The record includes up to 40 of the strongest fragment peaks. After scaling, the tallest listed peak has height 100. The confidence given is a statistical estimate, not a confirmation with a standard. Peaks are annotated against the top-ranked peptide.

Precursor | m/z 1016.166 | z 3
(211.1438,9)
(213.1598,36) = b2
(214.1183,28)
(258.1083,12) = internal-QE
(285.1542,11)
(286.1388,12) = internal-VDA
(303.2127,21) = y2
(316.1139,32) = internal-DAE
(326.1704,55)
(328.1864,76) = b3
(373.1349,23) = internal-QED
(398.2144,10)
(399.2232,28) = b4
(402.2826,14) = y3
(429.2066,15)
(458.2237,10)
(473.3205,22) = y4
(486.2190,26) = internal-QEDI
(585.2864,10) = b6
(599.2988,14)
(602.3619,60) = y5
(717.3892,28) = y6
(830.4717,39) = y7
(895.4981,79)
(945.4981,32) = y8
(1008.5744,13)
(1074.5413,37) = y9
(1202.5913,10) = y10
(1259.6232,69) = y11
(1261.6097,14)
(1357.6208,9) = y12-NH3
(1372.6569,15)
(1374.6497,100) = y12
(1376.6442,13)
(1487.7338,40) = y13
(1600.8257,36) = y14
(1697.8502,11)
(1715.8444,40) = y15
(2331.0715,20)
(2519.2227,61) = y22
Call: LVDAEGLQTSW(diox)VDLLDGQEDIDEAVKR (80%)

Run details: Source species: Verticillium dahliae JR2. Sample details: strain: JR2; material: mycelium; medium: potato dextrose medium; time: 5 days growth; extract: GFP-Trap pull-down eluate. Proteins were proteolysed with trypsin. Instrument used: Q Exactive HF. Fragment peaks have been charge-reduced to 1+ wherever their charge could be determined.